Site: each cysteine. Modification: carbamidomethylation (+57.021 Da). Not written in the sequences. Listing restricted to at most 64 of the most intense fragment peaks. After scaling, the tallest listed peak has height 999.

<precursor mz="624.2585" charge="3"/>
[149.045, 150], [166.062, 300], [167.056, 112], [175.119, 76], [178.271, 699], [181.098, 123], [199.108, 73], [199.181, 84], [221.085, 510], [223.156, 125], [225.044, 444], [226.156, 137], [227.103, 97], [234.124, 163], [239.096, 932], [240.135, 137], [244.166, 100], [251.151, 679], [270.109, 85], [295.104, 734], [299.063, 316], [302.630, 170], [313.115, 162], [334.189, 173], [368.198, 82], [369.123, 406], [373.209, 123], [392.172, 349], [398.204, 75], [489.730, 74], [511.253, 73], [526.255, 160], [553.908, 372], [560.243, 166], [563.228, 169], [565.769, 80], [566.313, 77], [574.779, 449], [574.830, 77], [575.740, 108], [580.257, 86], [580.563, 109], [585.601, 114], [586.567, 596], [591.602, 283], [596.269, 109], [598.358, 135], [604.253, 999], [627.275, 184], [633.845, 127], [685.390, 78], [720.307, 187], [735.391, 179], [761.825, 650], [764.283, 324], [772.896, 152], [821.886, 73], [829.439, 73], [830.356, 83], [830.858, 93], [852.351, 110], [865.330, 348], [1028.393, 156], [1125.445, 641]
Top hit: IHT[+79.9663]GEKPYTCPDCGR (confidence 99%)
Modifications: phosphorylation on T3 | Chemical formula: C74H116N23O28PS2 | Monoisotopic mass: 1869.7539 Da | Explained intensity: 41%
Fragment annotation: 175.119 = y1 | 223.156 = a2 | 251.151 = b2 | 302.630 = y5++ | 334.189 = b3-H3PO4 | 392.172 = y3 | 563.228 = y9++ | 586.567 = y14+++ | 591.602 = prec-H3PO4+++ | 604.253 = y5 | 627.275 = y10++ | 720.307 = y12++ | 761.825 = y13-H3PO4++ | 764.283 = y6 | 830.356 = y14-H3PO4++ | 830.858 = y14-H3PO4++ isotope | 865.330 = y7 | 1028.393 = y8 | 1125.445 = y9

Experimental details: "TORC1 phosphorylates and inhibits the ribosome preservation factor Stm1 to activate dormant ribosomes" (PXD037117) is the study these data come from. Species listed for the study: Saccharomyces cerevisiae and Homo sapiens. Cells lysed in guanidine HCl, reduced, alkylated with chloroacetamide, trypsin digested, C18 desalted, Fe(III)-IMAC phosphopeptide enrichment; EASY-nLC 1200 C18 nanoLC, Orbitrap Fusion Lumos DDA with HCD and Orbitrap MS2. Sample details: extract: phosphopeptides (Fe(III)-IMAC enrichment). Tandem mass spectra were obtained on Orbitrap Fusion Lumos.